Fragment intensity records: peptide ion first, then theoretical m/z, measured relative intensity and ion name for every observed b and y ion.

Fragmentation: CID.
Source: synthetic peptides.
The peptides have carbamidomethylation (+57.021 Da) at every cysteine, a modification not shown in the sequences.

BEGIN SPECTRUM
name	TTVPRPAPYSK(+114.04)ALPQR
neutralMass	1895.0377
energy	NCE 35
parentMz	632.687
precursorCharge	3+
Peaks
(203.103 20) (b2);(278.166 20) (b5^2);(302.171 10) (b3);(303.178 10) (y2);
(399.224 100) (b4);(400.230 480) (y3);(413.748 40) (y6^2);(457.264 90) (y7^2);
(513.314 170) (y4);(535.785 20) (b10^2);(538.796 20) (y8^2);(555.325 50) (b5);
(584.352 240) (y5);(587.322 90) (y9^2);(622.841 30) (y10^2);(652.378 10) (b6);
(656.854 90) (b11^2);(671.367 20) (y11^2);(692.373 130) (b12^2);(723.415 90) (b7);
(748.915 460) (b13^2);(797.944 1000) (y13^2);(826.489 70) (y6);(847.478 120) (y14^2);
(861.470 50) (b15^2);(898.002 20) (y15^2);(913.521 20) (y7);(983.531 90) (b9);
(1070.563 30) (b10)
END SPECTRUM

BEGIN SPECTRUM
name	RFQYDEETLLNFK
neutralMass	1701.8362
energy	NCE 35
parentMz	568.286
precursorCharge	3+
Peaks
(294.181 100) (y2);(304.177 30) (b2);(317.700 40) (y5^2);(355.666 60) (b5^2);
(368.224 100) (y6^2);(408.224 460) (y3);(420.188 100) (b6^2);(432.235 260) (b3);
(484.709 230) (b7^2);(497.266 30) (y8^2);(521.308 1000) (y4);(535.233 430) (b8^2);
(554.780 20) (y9^2);(591.775 490) (b9^2);(595.299 130) (b4);(634.392 310) (y5);
(636.311 40) (y10^2);(648.317 550) (b10^2);(705.338 150) (b11^2);(710.326 220) (b5);
(735.440 290) (y6);(778.873 50) (b12^2);(839.368 150) (b6);(864.483 80) (y7);
(968.411 80) (b7);(993.525 20) (y8);(1069.458 70) (b8);(1182.543 20) (b9)
END SPECTRUM

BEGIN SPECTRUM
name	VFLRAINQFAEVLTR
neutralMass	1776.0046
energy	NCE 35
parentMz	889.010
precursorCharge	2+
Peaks
(276.167 30) (y2);(360.228 45) (b3);(389.251 104) (y3);(407.750 30) (b7^2);
(471.780 60) (b8^2);(482.267 45) (y8^2);(488.319 687) (y4);(516.329 239) (b4);
(539.288 45) (y9^2);(545.314 75) (b9^2);(580.832 45) (b10^2);(587.366 90) (b5);
(595.830 45) (y10^2);(617.362 134) (y5);(631.349 90) (y11^2);(645.354 149) (b11^2);
(688.399 194) (y6);(694.888 60) (b12^2);(700.450 239) (b6);(709.399 90) (y12^2);
(751.430 45) (b13^2);(765.941 239) (y13^2);(801.954 104) (b14^2);(814.493 269) (b7);
(835.467 373) (y7);(839.475 104) (y14^2);(942.552 194) (b8);(963.526 194) (y8);
(1077.569 627) (y9);(1089.620 209) (b9);(1160.657 194) (b10);(1190.653 328) (y10);
(1261.690 776) (y11);(1289.700 1000) (b11);(1388.769 299) (b12);(1501.853 149) (b13);
(1530.875 15) (y13);(1602.900 179) (b14)
END SPECTRUM

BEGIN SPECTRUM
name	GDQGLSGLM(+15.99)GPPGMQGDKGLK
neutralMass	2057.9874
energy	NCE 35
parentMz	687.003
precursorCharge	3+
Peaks
(301.114 20) (b3);(358.136 20) (b4);(471.220 80) (b5);(558.252 50) (b6);
(564.298 80) (y11^2);(592.808 180) (y12^2);(615.273 30) (b7);(617.362 30) (y6);
(666.326 190) (y13^2);(722.868 70) (y14^2);(728.357 20) (b8);(745.420 20) (y7);
(751.379 420) (y15^2);(794.895 1000) (y16^2);(851.437 370) (y17^2);(871.895 20) (b18^2);
(875.393 30) (b9);(876.461 30) (y8);(879.948 540) (y18^2);(900.406 20) (b19^2);
(932.414 20) (b10);(933.482 20) (y9);(943.977 50) (y19^2);(956.948 30) (b20^2)
END SPECTRUM

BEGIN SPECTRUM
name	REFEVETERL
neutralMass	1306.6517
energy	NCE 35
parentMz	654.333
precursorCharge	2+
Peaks
(286.151 70) (b2);(288.203 233) (y2);(324.172 47) (y5^2);(331.169 23) (b5^2);
(373.706 70) (y6^2);(395.690 70) (b6^2);(417.246 23) (y3);(433.219 47) (b3);
(438.227 163) (y7^2);(446.214 47) (b7^2);(510.735 47) (b8^2);(511.761 279) (y8^2);
(518.293 535) (y4);(562.262 419) (b4);(576.283 47) (y9^2);(588.786 1000) (b9^2);
(647.336 47) (y5);(661.330 70) (b5);(746.404 279) (y6);(790.373 535) (b6);
(875.447 70) (y7);(891.421 93) (b7);(1020.463 302) (b8);(1022.515 163) (y8);
(1151.558 93) (y9)
END SPECTRUM

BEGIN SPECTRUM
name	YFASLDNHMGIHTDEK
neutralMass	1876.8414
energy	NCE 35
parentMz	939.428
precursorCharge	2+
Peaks
(276.155 40) (y2);(311.139 30) (b2);(382.176 10) (b3);(391.182 40) (y3);
(465.721 20) (y8^2);(469.208 20) (b4);(474.714 40) (b8^2);(492.230 80) (y4);
(534.251 20) (y9^2);(540.234 30) (b9^2);(582.292 40) (b5);(591.272 40) (y10^2);
(629.289 170) (y5);(648.786 20) (y11^2);(697.319 80) (b6);(705.328 30) (y12^2);
(742.373 30) (y6);(744.340 30) (b13^2);(748.844 70) (y13^2);(784.362 160) (y14^2);
(799.394 150) (y7);(801.854 100) (b14^2);(811.362 60) (b7);(857.896 70) (y15^2);
(866.375 210) (b15^2);(930.435 1000) (y8);(948.421 20) (b8);(1067.494 60) (y9);
(1079.462 100) (b9);(1136.483 30) (b10);(1181.537 170) (y10);(1249.567 170) (b11);
(1296.564 90) (y11);(1386.626 40) (b12);(1409.648 30) (y12);(1487.674 20) (b13);
(1567.717 20) (y14);(1602.701 110) (b14)
END SPECTRUM

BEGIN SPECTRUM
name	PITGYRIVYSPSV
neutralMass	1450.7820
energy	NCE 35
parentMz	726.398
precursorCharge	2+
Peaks
(211.144 10) (b2);(302.171 480) (y3);(312.192 30) (b3);(389.203 340) (y4);
(532.277 50) (b5);(542.295 20) (y9^2);(552.266 130) (y5);(575.816 70) (b10^2);
(621.330 20) (y11^2);(624.343 90) (b11^2);(651.335 60) (y6);(667.859 270) (b12^2);
(677.872 20) (y12^2);(688.378 70) (b6);(764.419 30) (y7);(801.462 110) (b7);
(900.530 670) (b8);(920.520 50) (y8);(1063.594 890) (b9);(1083.583 20) (y9);
(1140.605 80) (y10);(1150.625 1000) (b10);(1241.652 260) (y11)
END SPECTRUM